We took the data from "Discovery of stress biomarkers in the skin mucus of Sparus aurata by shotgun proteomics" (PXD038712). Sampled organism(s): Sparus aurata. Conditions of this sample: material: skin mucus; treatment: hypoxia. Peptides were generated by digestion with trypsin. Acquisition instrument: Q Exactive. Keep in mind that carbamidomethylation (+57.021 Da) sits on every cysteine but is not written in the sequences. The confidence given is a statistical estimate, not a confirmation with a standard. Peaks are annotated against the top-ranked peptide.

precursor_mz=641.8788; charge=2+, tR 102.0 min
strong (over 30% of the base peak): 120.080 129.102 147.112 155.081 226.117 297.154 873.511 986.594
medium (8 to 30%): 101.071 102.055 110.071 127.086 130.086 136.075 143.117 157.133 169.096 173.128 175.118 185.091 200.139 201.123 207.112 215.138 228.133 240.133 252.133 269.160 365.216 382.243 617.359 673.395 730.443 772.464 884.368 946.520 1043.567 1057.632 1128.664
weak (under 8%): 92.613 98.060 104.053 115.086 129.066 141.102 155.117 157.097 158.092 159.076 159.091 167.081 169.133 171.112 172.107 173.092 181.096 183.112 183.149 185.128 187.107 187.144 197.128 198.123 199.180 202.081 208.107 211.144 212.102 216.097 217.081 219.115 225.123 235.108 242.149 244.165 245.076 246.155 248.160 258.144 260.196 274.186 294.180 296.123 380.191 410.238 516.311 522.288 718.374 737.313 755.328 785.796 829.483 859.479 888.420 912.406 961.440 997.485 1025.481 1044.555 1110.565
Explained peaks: 175.118: y1 +R, 246.155: y2 +A, 673.395: y6, 772.464: y7 +V, 873.511: y8 +T, 986.594: y9 +I, 1057.632: y10 +A, 1128.664: y11 +A, 155.081: b2 +GP, 226.117: b3 +A, 297.154: b4 +A, 410.238: b5 +I, 158.092: y1-NH3, 208.107: b3-H2O, 127.086: a2, 198.123: a3, 269.160: a4, 382.243: a5, 240.133: internal PAA
Match: GPAAITVSNILAR - very strong
Formula: C56H99N17O17 | Calculated monoisotopic mass: 1281.7405 Da | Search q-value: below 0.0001 | Protein match: Neurobeachin (LRBA, A0A671U652) | Residues: 1010-1022 | Protein's organism: Sparus aurata